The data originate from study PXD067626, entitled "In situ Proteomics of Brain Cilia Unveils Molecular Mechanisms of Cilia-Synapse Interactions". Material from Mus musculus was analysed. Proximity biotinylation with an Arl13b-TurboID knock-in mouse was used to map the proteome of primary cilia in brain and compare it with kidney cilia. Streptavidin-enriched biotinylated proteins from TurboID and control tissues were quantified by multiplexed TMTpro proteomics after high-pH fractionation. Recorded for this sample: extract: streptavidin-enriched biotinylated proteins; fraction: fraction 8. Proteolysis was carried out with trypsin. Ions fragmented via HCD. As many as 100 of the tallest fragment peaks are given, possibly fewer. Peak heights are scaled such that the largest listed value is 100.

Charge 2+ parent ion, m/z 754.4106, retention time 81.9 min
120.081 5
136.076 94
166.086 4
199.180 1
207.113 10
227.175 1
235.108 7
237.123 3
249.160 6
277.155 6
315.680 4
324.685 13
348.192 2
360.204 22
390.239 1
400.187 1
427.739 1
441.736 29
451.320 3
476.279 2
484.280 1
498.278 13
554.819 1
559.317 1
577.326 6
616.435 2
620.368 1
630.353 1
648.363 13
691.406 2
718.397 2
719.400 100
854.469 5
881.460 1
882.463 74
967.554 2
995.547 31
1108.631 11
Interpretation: (+304.21)-GNTAAYLLYAF
Confidence: 0.99
Modified residues: a TMTpro tag on the N-terminus | Monoisotopic mass: 1506.8043 Da | Mass error: +1.5 ppm | Bonds covered: 9 of 10 | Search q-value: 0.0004 | Protein match: Arginine--tRNA ligase, cytoplasmic (Rars1, Q9D0I9) | Measured neutral mass: 1506.807 Da | Cleavage: one end was not made by the enzyme
Assigned peaks: y1 = 166.086 | y2 = 237.123 | y3 = 400.187 | b2 = 476.279 | b3 = 577.326 | b4 = 648.363 | b5 = 719.400 | b6 = 882.463 | b7 = 995.547 | b8 = 1108.631 | b3-H2O = 559.317 | b4-H2O = 630.353 | a4 = 620.368 | a5 = 691.406 | a6 = 854.469 | a7 = 967.554 | int LL-CO = 199.180 | int AY-CO = 207.113 | int LL = 227.175 | int AY = 235.108 | int YL-CO = 249.160 | int YL = 277.155 | int AYL = 348.192 | int YLL = 390.239 | imm F = 120.081 | imm Y = 136.076